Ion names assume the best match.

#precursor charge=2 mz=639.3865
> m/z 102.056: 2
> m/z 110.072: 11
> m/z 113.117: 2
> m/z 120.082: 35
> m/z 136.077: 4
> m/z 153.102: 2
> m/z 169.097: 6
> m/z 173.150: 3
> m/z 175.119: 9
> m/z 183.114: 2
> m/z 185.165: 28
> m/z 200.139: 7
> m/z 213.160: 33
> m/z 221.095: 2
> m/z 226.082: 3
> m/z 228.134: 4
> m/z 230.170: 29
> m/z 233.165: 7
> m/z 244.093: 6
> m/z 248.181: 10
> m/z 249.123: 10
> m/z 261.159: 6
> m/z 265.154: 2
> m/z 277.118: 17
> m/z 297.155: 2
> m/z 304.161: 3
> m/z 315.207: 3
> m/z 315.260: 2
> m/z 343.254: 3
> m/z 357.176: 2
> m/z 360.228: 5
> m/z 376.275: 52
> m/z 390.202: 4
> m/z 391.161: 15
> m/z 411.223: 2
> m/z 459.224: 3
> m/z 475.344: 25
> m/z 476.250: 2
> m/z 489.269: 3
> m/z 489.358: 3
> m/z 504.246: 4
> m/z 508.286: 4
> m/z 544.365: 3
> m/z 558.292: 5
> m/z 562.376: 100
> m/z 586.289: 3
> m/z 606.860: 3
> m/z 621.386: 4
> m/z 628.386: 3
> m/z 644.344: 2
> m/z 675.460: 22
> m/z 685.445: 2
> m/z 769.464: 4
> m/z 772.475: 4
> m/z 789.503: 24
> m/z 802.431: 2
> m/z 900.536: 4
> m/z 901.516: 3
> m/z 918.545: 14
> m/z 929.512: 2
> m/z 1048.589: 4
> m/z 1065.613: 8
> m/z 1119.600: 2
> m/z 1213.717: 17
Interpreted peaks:
  376.275 y1
  475.344 y2
  562.376 y3
  675.460 y4
  789.503 y5
  918.545 y6
  1065.613 y7
  213.160 b2
  360.228 b3
  489.269 b4
  544.365 y3-H2O
  772.475 y5-NH3
  900.536 y6-H2O
  901.516 y6-NH3
  1048.589 y7-NH3
  586.289 b5-NH3
  185.165 a2
  200.139 internal-NI-CO
  226.082 internal-EN-H2O
  228.134 internal-NI
  233.165 internal-LF-CO
  244.093 internal-EN
  249.123 internal-FE-CO
  261.159 internal-LF
  277.118 internal-FE
  357.176 internal-ENI
  390.202 internal-LFE
  391.161 internal-FEN
  504.246 internal-LFEN
  102.056 imm(E)
  120.082 imm(F)
  230.170 cleaved tag
Candidates:
  VLFENISVK[TMT6plex] (confident)
Modified residues: a TMT 6/10/11-plex tag on K9; Elemental formula: C57[13C]4H101N12[15N]O16; Calculated mass: 1276.7594 Da; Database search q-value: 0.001

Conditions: Sampled organism(s): Staphylococcus aureus. Sample details: tmt mix: ticagrelor doses and temperatures (2D thermal proteome profiling). The protease here was trypsin. Instrument = Q Exactive.